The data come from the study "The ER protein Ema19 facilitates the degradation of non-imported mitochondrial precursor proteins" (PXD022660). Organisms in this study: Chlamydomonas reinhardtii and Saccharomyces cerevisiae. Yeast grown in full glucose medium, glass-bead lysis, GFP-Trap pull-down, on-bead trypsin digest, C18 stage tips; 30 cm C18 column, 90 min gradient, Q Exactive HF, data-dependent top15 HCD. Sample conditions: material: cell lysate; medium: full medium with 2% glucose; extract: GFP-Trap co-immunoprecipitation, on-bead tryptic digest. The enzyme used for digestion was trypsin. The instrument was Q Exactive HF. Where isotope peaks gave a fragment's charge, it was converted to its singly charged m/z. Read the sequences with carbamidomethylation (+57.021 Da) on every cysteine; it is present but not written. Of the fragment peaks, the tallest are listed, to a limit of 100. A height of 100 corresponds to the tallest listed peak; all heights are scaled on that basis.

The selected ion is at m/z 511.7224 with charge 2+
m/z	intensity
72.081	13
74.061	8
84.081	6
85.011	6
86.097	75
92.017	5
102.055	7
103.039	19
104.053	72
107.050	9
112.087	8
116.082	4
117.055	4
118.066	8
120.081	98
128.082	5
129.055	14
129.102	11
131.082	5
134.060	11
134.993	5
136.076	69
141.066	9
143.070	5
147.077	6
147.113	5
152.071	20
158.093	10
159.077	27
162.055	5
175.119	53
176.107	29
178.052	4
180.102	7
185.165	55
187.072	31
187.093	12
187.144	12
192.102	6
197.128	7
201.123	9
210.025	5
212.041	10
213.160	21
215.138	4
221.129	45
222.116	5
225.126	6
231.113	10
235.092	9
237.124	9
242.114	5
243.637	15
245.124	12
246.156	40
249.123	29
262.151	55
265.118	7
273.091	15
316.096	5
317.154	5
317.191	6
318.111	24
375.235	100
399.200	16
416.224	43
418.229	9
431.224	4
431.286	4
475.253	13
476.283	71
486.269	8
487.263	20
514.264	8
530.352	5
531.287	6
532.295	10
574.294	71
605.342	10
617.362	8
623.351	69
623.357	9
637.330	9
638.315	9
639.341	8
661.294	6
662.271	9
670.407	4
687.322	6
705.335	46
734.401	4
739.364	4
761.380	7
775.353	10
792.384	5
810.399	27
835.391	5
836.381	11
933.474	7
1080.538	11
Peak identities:
  175.12 y1
  262.15 y2
  416.22 y4
  487.26 y5
  574.29 y6
  705.34 y7
  836.38 y8
  187.07 b2
  318.11 b3
  158.09 y1-NH3
  245.12 y2-NH3
  399.20 y4-NH3
  687.32 y7-H2O
  159.08 a2
  242.11 internal-PGS
  104.05 immonium M
  112.09 immonium R-NH3
Candidate peptides:
- DAMMSAPGSR (prob. 0.99)
Mods: none
Theoretical neutral mass: 1021.4321 Da
Mass error: -1.8 ppm
Bond coverage: 7 of 9
From protein: ATP-dependent RNA helicase DED1 (DED1, P06634)
Location: 531-540
Residues whose order the peaks leave open: D1-A2, P7-G8